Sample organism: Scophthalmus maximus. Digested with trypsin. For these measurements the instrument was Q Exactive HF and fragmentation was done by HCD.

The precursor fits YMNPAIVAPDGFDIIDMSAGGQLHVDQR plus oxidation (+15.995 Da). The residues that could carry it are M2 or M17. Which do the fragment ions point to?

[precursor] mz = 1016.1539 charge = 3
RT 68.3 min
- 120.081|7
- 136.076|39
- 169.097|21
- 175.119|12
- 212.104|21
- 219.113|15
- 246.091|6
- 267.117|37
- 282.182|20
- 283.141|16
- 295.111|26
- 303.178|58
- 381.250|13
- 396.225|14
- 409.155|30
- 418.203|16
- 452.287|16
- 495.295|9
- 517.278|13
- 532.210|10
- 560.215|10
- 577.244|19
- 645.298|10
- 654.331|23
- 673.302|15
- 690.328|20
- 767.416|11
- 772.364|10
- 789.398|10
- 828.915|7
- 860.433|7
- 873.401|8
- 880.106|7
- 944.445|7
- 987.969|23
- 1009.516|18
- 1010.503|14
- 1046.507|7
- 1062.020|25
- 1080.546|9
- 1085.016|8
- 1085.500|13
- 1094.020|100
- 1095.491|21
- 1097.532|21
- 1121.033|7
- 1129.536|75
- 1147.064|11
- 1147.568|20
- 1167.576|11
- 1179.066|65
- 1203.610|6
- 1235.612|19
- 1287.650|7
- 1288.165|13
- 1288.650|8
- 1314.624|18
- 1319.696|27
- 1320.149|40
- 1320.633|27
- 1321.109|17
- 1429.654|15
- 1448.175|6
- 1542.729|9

Position of the modification: M17. Written out: YMNPAIVAPDGFDIIDM[Oxidation]SAGGQLHVDQR. The signal assigned to y20^2+ at 1094.020, b11 at 1129.536 and y22^2+ at 1179.066 is compatible with M17 and not with M2.

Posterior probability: 0.99
Fragment ions: y1 at 175.119 | y2 at 303.178 | y3 at 418.203 | y4 at 517.278 | y5 at 654.331 | y6 at 767.416 | y9 at 1009.516 | y10 at 1080.546 | y11 at 1167.576 | y12 at 1314.624 | y13 at 1429.654 | y14 at 1542.729 | y18^2+ at 987.969 | y20^2+ at 1094.020 | y22^2+ at 1179.066 | y23^2+ at 1235.612 | y25^3+ at 880.106 | b2 at 295.111 | b3 at 409.155 | b5 at 577.244 | b6 at 690.328 | b7 at 789.398 | b8 at 860.433 | b11 at 1129.536 | y20-H2O^2+ at 1085.016 | y20-NH3^2+ at 1085.500 | y22-CH4SO^2+ at 1147.064 | y23-CH4SO^2+ at 1203.610 | b5-NH3 at 560.215 | b6-NH3 at 673.302 | b7-NH3 at 772.364 | a2 at 267.117 | int PA at 169.097 | int NP at 212.104 | int MN at 246.091 | int PAI at 282.182 | int NPA at 283.141 | int PAIV at 381.250 | int NPAI at 396.225 | int PAIVA at 452.287 | imm. F at 120.081 | imm. Y at 136.076 | y22-CH4SO^2+ isotope at 1147.568